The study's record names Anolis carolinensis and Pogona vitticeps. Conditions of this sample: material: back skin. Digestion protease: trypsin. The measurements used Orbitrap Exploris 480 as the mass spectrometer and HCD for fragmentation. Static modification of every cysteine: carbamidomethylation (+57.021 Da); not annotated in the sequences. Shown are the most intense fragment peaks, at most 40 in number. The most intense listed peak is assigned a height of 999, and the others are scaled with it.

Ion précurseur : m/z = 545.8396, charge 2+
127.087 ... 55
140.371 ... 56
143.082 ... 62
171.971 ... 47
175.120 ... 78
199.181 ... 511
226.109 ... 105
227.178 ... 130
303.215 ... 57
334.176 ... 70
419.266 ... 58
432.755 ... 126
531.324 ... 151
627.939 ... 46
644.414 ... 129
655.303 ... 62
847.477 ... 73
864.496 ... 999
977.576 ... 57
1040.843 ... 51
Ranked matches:
#1 LIGYIVEKR - 0.50
#2 IIGYIVEKR - 0.50
The I/L forms fit the peaks equally well.
Observed mass: 1089.665 Da
Peaks accounted for (best match): 175.12: y(1)+; 199.18: a(2)+; 227.18: b(2)+; 303.22: y(2)+; 334.18: internal IGY; 432.76: y(7)++; 531.32: y(4)+; 644.41: y(5)+; 847.48: y(7)-NH3+; 864.50: y(7)+; 977.58: y(8)+